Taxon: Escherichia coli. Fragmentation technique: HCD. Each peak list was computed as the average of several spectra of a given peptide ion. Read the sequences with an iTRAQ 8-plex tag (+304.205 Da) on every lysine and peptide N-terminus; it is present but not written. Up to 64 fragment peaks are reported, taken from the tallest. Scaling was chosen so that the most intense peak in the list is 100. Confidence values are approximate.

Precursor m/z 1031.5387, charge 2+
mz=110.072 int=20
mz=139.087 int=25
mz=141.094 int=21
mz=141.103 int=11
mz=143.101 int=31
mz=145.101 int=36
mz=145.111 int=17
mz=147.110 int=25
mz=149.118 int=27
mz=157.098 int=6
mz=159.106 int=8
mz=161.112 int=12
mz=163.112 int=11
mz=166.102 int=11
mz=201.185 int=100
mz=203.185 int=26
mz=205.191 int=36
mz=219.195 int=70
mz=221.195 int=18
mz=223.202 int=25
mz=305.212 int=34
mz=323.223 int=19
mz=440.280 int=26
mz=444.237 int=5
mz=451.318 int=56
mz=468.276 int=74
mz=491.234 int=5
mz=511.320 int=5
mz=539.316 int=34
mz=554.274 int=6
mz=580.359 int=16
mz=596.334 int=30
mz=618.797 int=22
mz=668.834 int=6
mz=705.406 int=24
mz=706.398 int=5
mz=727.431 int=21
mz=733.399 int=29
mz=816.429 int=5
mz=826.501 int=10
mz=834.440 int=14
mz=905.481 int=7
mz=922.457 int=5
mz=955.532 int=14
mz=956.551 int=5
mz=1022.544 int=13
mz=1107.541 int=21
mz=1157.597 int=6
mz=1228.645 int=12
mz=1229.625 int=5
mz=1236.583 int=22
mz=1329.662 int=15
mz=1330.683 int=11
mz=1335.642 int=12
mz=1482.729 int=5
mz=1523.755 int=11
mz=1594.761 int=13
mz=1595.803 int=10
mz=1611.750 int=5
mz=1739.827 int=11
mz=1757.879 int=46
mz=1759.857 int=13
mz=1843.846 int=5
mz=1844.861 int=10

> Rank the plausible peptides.
YAGHTASDEVFEK (confidence 99%)

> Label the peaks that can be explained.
[(451.318, "y_1"), (580.359, "y_2"), (727.431, "y_3"), (826.501, "y_4"), (955.532, "y_5"), (1157.597, "y_7"), (1228.645, "y_8"), (1329.662, "y_9"), (1523.755, "y_11"), (468.276, "b_1"), (539.316, "b_2"), (596.334, "b_3"), (733.399, "b_4"), (834.440, "b_5"), (905.481, "b_6"), (1107.541, "b_8"), (554.274, "b_8++"), (1236.583, "b_9"), (618.797, "b_9++"), (1335.642, "b_10"), (1482.729, "b_11"), (1611.750, "b_12"), (816.429, "b_5-H2O"), (444.237, "b_6-H2O++"), (440.280, "a_1"), (511.320, "a_2"), (705.406, "a_4"), (1022.544, "p-H2O++"), (110.072, "imm(H)"), (305.212, "whole tag"), (706.398, "a_4 iso1"), (956.551, "y_5 iso1"), (1330.683, "y_9 iso1")]

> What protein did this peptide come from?
Tol-Pal system protein TolB (tolB, P0A855), residues 143 to 155.